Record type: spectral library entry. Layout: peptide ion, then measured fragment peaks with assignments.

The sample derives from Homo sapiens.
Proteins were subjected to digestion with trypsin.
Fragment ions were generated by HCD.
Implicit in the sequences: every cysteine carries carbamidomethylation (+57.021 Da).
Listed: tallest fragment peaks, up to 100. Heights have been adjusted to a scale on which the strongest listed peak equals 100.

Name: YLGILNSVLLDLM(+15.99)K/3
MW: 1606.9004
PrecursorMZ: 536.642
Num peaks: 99
113.060 1
113.108 1
120.081 1
123.081 2
129.103 4 y_1-H2O
130.087 2 y_1-NH3
134.993 1
136.076 39 imm(Y)
139.075 1
141.103 1
143.118 7 internal LG-CO
147.113 2 y_1
149.045 4
151.113 2
157.087 1
159.113 3
167.046 1
167.056 17
171.113 3 internal LG
176.747 2
184.072 4 internal NS-H2O
199.181 10 internal IL-CO
201.124 2 internal LD-CO
202.083 2 internal NS
203.227 1
211.133 9
213.161 2 internal VL
219.175 3
223.064 8
225.044 3
227.176 4 internal IL
228.134 4 internal LN
229.119 3 internal LD
229.142 2
230.151 4 y_2-CH4SO
233.155 2
239.095 10
240.095 2
246.821 2
249.160 41 a_2
250.988 31
255.019 3
261.127 2 internal LM(+15.99)
268.863 2
269.175 16
273.154 2
277.156 17 b_2
281.051 8
284.198 11 internal LGI
285.009 2
294.148 20 y_2
297.155 2 internal LNS-H2O
299.063 100
301.151 3 internal NSV
307.154 2
315.166 3 internal LNS
334.176 16 b_3
342.202 15 internal LLD
343.236 4 y_3-CH4SO
344.976 4
351.205 3
355.071 20
359.029 18
369.213 2
372.209 4
374.717 3 y_6^2+
407.233 24 y_3
415.038 37
419.265 11 a_4
440.252 2
447.261 18 b_4
455.286 3 internal LLDL
458.261 19 y_4-CH4SO
467.260 3
489.240 4 internal LDLM(+15.99)
497.747 3
499.258 3
503.111 9
516.284 3
522.260 35 y_4
532.350 3 a_5
538.335 3
553.329 2
560.348 9 b_5
571.346 24 y_5-CH4SO
629.365 3 y_11-NH3^2+
635.345 46 y_5
657.365 3 b_6-NH3
674.386 8 b_6
684.432 55 y_6-CH4SO
716.403 3
743.413 11 b_7-H2O
744.400 9 b_7-NH3
748.429 72 y_6
761.422 11 b_7
843.479 4
847.499 4 y_7
872.531 2
1475.669 3
Chance of being right: 99%

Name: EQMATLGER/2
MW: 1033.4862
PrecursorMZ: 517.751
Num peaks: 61
102.056 14 a_1
104.053 23 imm(M)
110.072 1
129.066 33
129.103 1
144.442 1
147.077 10
167.081 1
173.092 3 internal AT
175.090 4 internal MA-CO
175.119 14 y_1
195.076 4
203.085 4 internal MA
212.103 12
213.087 1
222.087 2
223.071 6
230.114 1 a_2
231.342 1
240.098 50 b_2-H2O
241.082 10 b_2-NH3
242.150 2
258.108 21 b_2
258.145 1
276.156 7
278.113 2
286.122 5 internal MAT-H2O
295.140 12
304.132 2 internal MAT
304.161 4 y_2
314.674 1 y_6-H2O^2+
343.143 7
354.112 5
361.183 42 y_3
364.129 1
371.138 39 b_3-H2O
371.193 4
380.194 2 y_7-H2O^2+
389.148 1 b_3
397.153 3
442.175 7 b_4-H2O
444.223 7 y_8-H2O^2+
474.249 2
474.267 37 y_4
491.228 1
491.994 1
500.734 1
508.187 3
512.262 1
525.213 8
526.196 2
543.223 7 b_5-H2O
557.304 2 y_5-H2O
575.315 79 y_5
628.342 9 y_6-H2O
646.352 85 y_6
759.382 7 y_7-H2O
767.275 2
767.310 1
777.393 100 y_7
888.424 4 y_8-NH3
Chance of being right: 99%